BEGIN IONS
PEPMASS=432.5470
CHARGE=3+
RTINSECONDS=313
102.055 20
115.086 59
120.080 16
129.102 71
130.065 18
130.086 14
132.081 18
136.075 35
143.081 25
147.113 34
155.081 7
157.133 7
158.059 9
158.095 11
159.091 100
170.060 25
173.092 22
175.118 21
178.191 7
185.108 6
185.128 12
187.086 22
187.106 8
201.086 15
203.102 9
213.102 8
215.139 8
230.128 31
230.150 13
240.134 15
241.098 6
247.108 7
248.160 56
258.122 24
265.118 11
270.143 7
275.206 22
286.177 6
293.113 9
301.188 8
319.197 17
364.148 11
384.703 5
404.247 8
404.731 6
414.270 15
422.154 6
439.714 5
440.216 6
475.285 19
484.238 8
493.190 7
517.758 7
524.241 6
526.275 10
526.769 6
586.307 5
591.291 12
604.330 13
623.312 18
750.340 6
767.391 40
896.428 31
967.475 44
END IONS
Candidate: AAWAEYEAEKK
Confidence: 0.99
Also possible: none close
Mods: none; Molecular formula: C59H86N14O19; Calculated mass: 1294.6194 Da; Precursor mass error: -0.2 ppm; Matched intensity: 60%; Backbone bonds with an ion: 9 of 10; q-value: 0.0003; Observed mass: 1294.619 Da
Identified fragments: y1 = 147.113; y2 = 275.206; y3 = 404.247; y4 = 475.285; y5 = 604.330; y6 = 767.391; y7 = 896.428; y8 = 967.475; y8++ = 484.238; b2 = 143.081; y1-H2O = 129.102; y1-NH3 = 130.086; y7-H2O++ = 439.714; a2 = 115.086; int AE-CO = 173.092; int AE = 201.086; int AW-CO = 230.128; int AW = 258.122; int EY-CO = 265.118; int EY = 293.113; int AEY = 364.148; int EYE = 422.154; int AEYE = 493.190; immonium E = 102.055; immonium Y = 136.075; immonium W = 159.091

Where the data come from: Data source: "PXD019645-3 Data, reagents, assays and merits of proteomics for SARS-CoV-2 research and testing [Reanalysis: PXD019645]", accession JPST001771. Cell lysates digested, peptides fractionated into many fractions (possibly stable isotope labelled), analysed by LC-MS/MS on an Orbitrap Fusion Lumos; reanalysed with MaxQuant. Protein cleavage by trypsin. Spectra were acquired on Orbitrap Fusion Lumos.